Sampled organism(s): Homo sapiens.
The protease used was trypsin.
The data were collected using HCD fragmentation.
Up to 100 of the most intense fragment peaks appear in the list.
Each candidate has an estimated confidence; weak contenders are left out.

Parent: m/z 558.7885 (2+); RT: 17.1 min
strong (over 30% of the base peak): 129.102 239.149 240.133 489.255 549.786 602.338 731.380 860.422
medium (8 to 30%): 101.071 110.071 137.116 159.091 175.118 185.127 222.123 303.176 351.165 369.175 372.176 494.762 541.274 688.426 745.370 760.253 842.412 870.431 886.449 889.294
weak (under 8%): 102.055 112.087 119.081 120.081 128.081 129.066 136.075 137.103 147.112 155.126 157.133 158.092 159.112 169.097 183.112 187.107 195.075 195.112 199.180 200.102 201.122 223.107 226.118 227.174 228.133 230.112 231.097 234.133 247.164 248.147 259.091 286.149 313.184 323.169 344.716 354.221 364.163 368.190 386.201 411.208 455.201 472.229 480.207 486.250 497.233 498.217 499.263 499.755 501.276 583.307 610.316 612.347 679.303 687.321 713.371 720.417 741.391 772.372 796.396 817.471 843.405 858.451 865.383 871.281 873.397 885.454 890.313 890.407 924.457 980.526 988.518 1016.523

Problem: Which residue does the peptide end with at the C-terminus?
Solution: Arginine, i.e. R.

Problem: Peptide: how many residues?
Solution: Peptide length = 8 residues.

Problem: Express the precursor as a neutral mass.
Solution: Neutral mass: 1115.562 Da; formula: (m/z − 1.00728) × 2.

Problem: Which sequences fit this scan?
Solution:
  QKEELWQR (confidence 90%)

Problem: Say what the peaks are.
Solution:
- 175.118: y1
- 303.176: y2
- 489.255: y3
- 602.338: y4
- 731.380: y5
- 860.422: y6
- 988.518: y7
- 494.762: y7(2+)
- 386.201: b3
- 158.092: y1-17
- 286.149: y2-17
- 472.229: y3-17
- 713.371: y5-18
- 842.412: y6-18
- 486.250: y7-17(2+)
- 239.149: b2-18
- 240.133: b2-17
- 368.190: b3-18
- 369.175: b3-17
- 497.233: b4-18
- 498.217: b4-17
- 610.316: b5-18
- 796.396: b6-18
- 924.457: b7-18
- 101.071: a1
- 549.786: precursor-18(2+)
- 231.097: EE-28 internal
- 259.091: EE internal
- 372.176: EEL internal
- 102.055: immonium E
- 112.087: immonium R-17
- 159.091: immonium W